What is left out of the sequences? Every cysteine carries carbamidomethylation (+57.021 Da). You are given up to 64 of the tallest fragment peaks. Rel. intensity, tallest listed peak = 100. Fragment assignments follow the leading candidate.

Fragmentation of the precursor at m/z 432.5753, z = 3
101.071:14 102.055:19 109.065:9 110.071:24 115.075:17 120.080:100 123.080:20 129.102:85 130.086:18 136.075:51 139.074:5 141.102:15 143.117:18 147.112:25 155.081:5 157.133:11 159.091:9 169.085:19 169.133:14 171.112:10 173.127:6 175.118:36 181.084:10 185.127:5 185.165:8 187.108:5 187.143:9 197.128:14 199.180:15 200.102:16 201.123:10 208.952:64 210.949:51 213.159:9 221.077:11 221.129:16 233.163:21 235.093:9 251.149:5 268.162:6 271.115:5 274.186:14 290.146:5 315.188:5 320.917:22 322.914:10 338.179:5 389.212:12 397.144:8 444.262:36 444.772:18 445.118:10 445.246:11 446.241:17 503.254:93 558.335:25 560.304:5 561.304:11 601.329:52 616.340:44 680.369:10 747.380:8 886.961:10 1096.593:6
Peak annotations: imm(Q) 101.071, imm(F) 120.080, imm(Y) 136.075, y1 175.118, y2 290.146, y3 389.212, b8-H2O^2 445.246, y4 446.241, y5 503.254, b10^2 561.304, y6 616.340, b5 680.369
Assignment: YKQIFLGGVDR
How sure: likely, 70%
Close rivals: YKQLFLGGVDR - unlikely, 25%
Precursor neutral mass: 1294.704 Da

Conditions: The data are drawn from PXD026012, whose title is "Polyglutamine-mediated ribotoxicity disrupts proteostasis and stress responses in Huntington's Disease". The study covers Homo sapiens and Mus musculus. Cleaved with trypsin. Peaks come from MaxQuant's processed lists, in which most multiply charged fragments are given as 1+.